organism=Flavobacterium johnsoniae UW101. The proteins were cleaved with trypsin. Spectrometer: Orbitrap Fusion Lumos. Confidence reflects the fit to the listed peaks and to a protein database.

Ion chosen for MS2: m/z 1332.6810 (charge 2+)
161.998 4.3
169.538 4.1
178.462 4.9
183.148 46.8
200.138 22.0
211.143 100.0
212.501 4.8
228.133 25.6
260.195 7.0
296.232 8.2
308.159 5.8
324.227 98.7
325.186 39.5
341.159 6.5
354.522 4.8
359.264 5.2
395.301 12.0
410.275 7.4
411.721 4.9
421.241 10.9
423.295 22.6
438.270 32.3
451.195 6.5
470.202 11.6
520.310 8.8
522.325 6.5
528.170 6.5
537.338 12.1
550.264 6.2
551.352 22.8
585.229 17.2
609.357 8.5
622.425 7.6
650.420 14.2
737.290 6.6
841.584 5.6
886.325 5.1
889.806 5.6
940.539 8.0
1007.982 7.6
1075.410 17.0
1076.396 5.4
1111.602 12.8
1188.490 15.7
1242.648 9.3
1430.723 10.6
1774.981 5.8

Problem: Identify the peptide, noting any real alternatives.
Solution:
* NLPIIVPGWEDSTMGNIFASYVIK 0.99

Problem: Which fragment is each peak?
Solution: 200.138 (a2) | 228.133 (b2) | 260.195 (y2) | 308.159 (b3-NH3) | 324.227 (int. LPI) | 325.186 (b3) | 341.159 (int. PGW) | 359.264 (y3) | 410.275 (a4) | 421.241 (b4-NH3) | 423.295 (int. PIIV) | 438.270 (b4) | 470.202 (int. PGWE) | 522.325 (y4) | 551.352 (b5) | 585.229 (int. PGWED) | 609.357 (y5) | 622.425 (a6) | 650.420 (b6) | 940.539 (y8) | 1007.982 (y18 2+) | 1111.602 (y10) | 1242.648 (y11) | 1430.723 (y13)

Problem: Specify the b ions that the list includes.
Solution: b2, b3, b4, b5 and b6.

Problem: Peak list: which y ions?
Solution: y2, y3, y4, y5, y8, y10, y11, y13 and y18.

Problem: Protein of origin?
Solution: Deoxyhypusine synthase (Fjoh_2810, A5FG35), residues 179 to 202.